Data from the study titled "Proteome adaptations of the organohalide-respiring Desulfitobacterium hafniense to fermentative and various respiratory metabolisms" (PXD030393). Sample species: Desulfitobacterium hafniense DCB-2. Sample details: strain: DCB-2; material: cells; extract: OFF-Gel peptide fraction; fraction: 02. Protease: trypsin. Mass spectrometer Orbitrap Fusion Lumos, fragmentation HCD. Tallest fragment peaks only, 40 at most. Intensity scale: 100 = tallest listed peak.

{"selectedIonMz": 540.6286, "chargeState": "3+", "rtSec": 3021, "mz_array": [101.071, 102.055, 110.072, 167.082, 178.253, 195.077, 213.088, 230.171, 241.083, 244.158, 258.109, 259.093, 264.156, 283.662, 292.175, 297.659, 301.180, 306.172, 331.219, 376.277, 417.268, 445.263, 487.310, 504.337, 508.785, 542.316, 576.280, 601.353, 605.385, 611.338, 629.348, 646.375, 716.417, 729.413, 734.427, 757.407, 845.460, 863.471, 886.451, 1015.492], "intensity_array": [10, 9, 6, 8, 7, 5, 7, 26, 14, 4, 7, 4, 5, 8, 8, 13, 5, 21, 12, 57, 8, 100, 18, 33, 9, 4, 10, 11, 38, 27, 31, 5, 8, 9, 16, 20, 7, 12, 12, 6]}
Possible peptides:
1) [+229.1629]-TNPSQEETQK[+229.1629]	confident
Matched intensity: 81%; Neutral mass: 1618.864 Da
Annotation: 445.26 is b2 | 376.28 is y1 | 605.39 is y3 | 504.34 is y2 | 629.35 is b4 | 611.34 is b4-H2O | 230.17 is whole tag | 757.41 is b5 | 487.31 is y2-NH3 | 734.43 is y4 | 241.08 is int(EE-H2O) | 886.45 is b6 | 863.47 is y5 | 331.22 is b1 | 601.35 is a4 | 101.07 is imm(Q) | 102.06 is imm(E) | 729.41 is a5 | 417.27 is a2 | 716.42 is y4-H2O | 258.11 is int(QE) | 845.46 is y5-H2O | 1015.49 is b7 | 542.32 is b3 | 244.16 is y2-NH3^2 | 259.09 is int(EE)